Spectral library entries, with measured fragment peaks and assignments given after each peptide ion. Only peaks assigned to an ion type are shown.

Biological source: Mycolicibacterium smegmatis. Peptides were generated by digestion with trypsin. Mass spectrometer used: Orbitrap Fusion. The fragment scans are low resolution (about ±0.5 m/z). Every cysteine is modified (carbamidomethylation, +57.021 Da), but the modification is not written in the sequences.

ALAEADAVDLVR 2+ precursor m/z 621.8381
157.1 931 a2
175.1 999 y1
185.0 758 b2
256.2 484 b3
357.2 498 a4
370.2 290 y3-NH3
385.2 388 b4
387.2 623 y3
613.0 267 prec-H2O^2
672.5 815 y6
858.4 550 y8
987.6 303 y9
1058.5 721 y10
Probability: 99%

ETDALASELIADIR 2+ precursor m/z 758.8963
157.0 140 y1-H2O
175.1 259 y1
203.1 68 a2
213.0 98 b2-H2O
231.1 72 b2
270.1 324 y2-H2O
288.2 999 y2
328.1 232 b3-H2O
346.1 167 b3
399.2 403 b4-H2O
417.1 157 b4
456.2 138 y4-H2O
474.2 172 y4
530.1 107 b5
587.4 122 y5
601.3 85 b6
700.5 134 y6
829.4 180 y7
830.6 114 y7+i
899.6 78 y8-NH3
916.5 401 y8
987.6 706 y9
988.5 398 y9+i
1100.6 218 y10
1101.6 178 y10+i
Probability: 99%

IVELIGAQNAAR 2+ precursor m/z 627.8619
175.1 399 y1
185.2 498 a2
213.1 439 b2
229.2 126 y2-NH3
342.2 515 b3
455.3 145 b4
630.4 129 y6
687.4 999 y7
688.3 151 y7+i
800.5 500 y8
801.4 138 y8+i
913.6 247 y9
1042.6 298 y10
1043.6 118 y10+i
Probability: 99%

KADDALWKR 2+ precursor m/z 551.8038
172.1 62 a2
175.2 990 y1
183.2 96 b2-NH3
200.1 73 b2
286.2 113 y2-NH3
303.2 441 y2
315.3 171 b3
430.2 100 b4
472.4 110 y3-NH3
487.9 207 y8^2
489.5 214 y3
543.2 251 prec-H2O^2
602.4 214 y4
673.5 534 y5
674.3 116 y5+i
788.5 384 y6
789.5 100 y6+i
800.6 49 b7
885.5 59 y7-H2O
903.5 663 y7
904.5 231 y7+i
928.5 59 b8
974.6 999 y8
975.5 235 y8+i
Probability: 99%